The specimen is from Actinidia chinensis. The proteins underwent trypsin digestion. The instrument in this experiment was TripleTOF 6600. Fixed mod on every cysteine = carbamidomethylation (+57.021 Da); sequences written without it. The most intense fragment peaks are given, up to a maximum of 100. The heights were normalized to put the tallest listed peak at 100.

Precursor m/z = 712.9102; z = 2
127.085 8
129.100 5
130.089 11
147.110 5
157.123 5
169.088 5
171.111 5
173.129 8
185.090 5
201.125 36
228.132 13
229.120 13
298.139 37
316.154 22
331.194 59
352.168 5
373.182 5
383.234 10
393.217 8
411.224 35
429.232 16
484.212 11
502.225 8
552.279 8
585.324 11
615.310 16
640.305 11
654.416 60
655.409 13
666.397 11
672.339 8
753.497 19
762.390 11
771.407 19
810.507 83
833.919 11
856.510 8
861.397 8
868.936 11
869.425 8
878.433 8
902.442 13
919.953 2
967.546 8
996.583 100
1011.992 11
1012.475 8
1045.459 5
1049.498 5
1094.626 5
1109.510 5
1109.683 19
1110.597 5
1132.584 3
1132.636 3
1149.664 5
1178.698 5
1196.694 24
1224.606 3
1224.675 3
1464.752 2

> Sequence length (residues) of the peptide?
13 residues long.

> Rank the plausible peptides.
- DISLWGVPLLPSK (prob. 99%)

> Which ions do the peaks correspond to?
996.583 → y9
810.507 → y8
654.416 → y6
331.194 → y3
298.139 → b3-H2O
201.125 → a2
411.224 → b4-H2O
1196.694 → y11
316.154 → b3
1109.683 → y10
753.497 → y7
771.407 → b7
429.232 → b4
615.310 → b5
229.120 → b2
655.409 → y12^2+
672.339 → b6
1094.626 → b10
1178.698 → y11-H2O